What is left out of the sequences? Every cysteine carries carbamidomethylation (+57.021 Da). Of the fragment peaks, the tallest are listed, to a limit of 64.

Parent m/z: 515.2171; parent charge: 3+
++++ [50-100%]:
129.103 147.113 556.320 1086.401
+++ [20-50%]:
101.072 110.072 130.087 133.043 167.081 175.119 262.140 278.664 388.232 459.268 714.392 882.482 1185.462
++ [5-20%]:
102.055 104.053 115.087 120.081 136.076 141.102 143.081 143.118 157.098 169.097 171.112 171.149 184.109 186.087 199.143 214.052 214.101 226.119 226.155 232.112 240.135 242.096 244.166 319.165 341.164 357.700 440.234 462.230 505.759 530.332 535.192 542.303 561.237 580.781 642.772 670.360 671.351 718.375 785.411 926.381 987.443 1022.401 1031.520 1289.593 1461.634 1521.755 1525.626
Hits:
1. QMVVCCNKM[+15.9949]DDK 0.99
Modifications: oxidation on M9
Calculated monoisotopic mass: 1542.6299 Da
Explained intensity: 38%
Bond coverage: 5 of 11
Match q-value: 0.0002
Precursor neutral mass: 1542.629 Da
Identified fragments: y1 at 147.113 | y2 at 262.140 | y8 at 1086.401 | y9 at 1185.462 | y10 2+ at 642.772 | y1-H2O at 129.103 | y1-NH3 at 130.087 | y8-CH4SO at 1022.401 | y8-NH3 2+ at 535.192 | b2-H2O at 242.096 | b3-H2O at 341.164 | b4-H2O at 440.234 | a1 at 101.072 | a2 at 232.112 | Imm-M at 104.053 | Imm-C(cam) at 133.043

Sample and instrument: Species sampled: Trypanosoma brucei. Experimental condition: material: cells; time: bloodstream form. Protein digestion was performed with trypsin. Acquisition instrument: Q Exactive. The software merged each recognised isotope cluster into one peak at charge 1.